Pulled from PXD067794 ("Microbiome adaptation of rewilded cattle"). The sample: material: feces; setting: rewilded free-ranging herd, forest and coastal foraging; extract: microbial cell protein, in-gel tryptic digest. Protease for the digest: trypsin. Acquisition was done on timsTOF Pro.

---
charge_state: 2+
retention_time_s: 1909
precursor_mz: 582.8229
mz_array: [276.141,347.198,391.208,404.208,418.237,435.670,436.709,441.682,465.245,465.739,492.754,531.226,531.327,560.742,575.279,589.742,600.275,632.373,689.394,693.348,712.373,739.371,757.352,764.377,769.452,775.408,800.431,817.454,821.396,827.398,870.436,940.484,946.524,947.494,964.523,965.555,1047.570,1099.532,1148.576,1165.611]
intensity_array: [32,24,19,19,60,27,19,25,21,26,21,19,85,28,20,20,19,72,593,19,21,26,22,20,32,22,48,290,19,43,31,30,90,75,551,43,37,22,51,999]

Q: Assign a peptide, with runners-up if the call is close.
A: TVFQGTLAATR - confident

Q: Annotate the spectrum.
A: y3 347.198 | y4 418.237 | y5 531.327 | y6 632.373 | y7 689.394 | b8-H2O 800.431 | y8 817.454 | y9-H2O 946.524 | y9-NH3 947.494 | y9 964.523

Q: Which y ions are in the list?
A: y3, y4, y5, y6, y7, y8 and y9.

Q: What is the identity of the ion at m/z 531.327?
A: m/z 531.327, ion y5, the last 5 residues (LAATR), charge 1+.

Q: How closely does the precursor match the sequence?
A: The m/z should be 582.8222 in theory, so the error is +1.2 ppm.